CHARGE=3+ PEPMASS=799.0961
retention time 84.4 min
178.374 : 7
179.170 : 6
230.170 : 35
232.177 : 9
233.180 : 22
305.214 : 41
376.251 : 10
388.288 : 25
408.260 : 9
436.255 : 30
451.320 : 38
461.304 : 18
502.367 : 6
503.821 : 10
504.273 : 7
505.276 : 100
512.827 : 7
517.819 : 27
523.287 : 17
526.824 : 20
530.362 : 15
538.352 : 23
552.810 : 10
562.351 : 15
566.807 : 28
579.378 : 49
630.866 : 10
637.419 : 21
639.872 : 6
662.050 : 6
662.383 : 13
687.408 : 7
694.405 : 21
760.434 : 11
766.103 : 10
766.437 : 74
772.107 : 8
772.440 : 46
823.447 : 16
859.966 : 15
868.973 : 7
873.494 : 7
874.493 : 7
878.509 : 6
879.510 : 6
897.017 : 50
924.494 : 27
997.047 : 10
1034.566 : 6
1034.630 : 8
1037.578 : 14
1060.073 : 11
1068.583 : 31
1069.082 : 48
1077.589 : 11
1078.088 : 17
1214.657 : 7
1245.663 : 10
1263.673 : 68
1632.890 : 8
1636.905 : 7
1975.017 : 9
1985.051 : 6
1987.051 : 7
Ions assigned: 505.276: b2-H3PO4, 766.437: precursor-H3PO4(3+), 1263.673: y8, 897.017: y10(2+), 579.378: y2, 305.214: intact tag, 451.320: y1, 436.255: b1, 566.807: b4(2+), 924.494: y5, 517.819: b4-H3PO4(2+), 694.405: y3, 823.447: y4, 530.362: int(PK(+304.21)), 562.351: y2-NH3, 859.966: b10-H3PO4(2+), 1037.578: y6, 1245.663: y8-H2O, 630.866: b6-H3PO4(2+), 408.260: a1, 1034.630: b4-H3PO4, 687.408: b7-H3PO4(2+), 502.367: int(PK(+304.21)-CO)
Proposed sequence: (+304.21)-MS(+79.97)PK(+304.21)PELTEDQK(+304.21)
Confidence: 99%
Chemical formula: C83[13C]21H175N18[15N]6O34PS; Calculated mass: 2394.2687 Da; Precursor mass error: -1.0 ppm; Cleavages seen: 9 of 11; Source protein: Centrin-2 (Cetn2, Q9R1K9); Organism: Mus musculus; Observed mass: 2394.266 Da; Residues the ladder does not order: P3-K4, P5-E6

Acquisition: The analysed material came from Mus musculus. Sample conditions: material: pancreas tissue; extract: phosphopeptide enrichment (Fe-NTA). The digesting enzyme was trypsin. Instrument = Orbitrap Fusion Lumos; fragmentation = HCD.